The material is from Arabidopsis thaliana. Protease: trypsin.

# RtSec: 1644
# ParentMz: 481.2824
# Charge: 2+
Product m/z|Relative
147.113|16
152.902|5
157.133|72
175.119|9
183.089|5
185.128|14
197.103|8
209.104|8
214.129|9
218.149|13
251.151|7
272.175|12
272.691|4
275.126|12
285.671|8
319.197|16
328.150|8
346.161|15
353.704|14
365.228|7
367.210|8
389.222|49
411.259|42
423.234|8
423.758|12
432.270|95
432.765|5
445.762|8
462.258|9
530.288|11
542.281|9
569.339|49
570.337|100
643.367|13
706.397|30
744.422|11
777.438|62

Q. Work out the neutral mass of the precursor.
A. That works out to 960.550 Da: (m/z − 1.00728) × 2.

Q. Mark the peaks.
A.
m/z 147.11: y(1) +K
m/z 218.15: y(2) +A
m/z 319.20: y(3) +T
m/z 569.34: y(5) +HL
m/z 706.40: y(6) +H
m/z 353.70: y(6) 2+
m/z 777.44: y(7) +A
m/z 389.22: y(7) 2+
m/z 445.76: y(8) 2+ +I
m/z 185.13: b(2) +AI
m/z 530.29: b(5) +AHH
m/z 643.37: b(6) +L
m/z 744.42: b(7) +T
m/z 157.13: a(2)
m/z 209.10: int(AH)
m/z 251.15: int(HL)
m/z 275.13: int(HH)
m/z 346.16: int(AHH)
m/z 423.23: int(HLTA)

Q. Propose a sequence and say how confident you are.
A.
1) AIAHHLTAK (99%)

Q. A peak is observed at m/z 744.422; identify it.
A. m/z 744.422 is b(7): the first 7 residues (AIAHHLT), charge 1+.

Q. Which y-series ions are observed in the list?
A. y1, y2, y3, y5, y6, y7 and y8.

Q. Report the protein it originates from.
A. Translation initiation factor eIF2B subunit gamma (At5g19485, Q1G3F7), residues 96 to 104; the same sequence is also encoded elsewhere (other genes: 2).

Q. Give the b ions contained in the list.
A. b2, b5, b6 and b7.